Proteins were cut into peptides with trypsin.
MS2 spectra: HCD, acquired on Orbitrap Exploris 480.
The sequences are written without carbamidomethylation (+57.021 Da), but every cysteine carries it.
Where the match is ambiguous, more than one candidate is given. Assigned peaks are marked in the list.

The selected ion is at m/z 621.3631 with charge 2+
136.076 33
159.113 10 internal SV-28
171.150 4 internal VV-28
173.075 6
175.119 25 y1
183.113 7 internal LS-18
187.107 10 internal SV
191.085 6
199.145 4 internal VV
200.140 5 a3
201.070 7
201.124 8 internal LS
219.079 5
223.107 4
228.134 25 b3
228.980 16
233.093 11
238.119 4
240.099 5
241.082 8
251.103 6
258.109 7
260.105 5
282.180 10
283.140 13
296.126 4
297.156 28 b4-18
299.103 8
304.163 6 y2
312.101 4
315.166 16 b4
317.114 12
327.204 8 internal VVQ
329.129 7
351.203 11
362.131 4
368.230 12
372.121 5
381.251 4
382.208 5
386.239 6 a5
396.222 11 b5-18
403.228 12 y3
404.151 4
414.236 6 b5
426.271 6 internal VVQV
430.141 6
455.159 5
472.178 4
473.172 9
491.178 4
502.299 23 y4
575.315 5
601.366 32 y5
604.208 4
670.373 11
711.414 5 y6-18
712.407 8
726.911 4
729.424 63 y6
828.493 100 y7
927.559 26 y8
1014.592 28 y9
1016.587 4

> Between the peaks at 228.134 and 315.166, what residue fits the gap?
The spacing comes out at 87.032. That corresponds to serine (S), residue mass 87.032.

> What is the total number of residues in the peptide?
12 residues in total.

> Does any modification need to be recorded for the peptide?
No, there is none to report.

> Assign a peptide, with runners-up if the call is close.
1. GGLSVVQVVVER 99%

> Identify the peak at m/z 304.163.
The peak at m/z 304.163 belongs to y2, i.e. the last 2 residues (ER), charge 1+.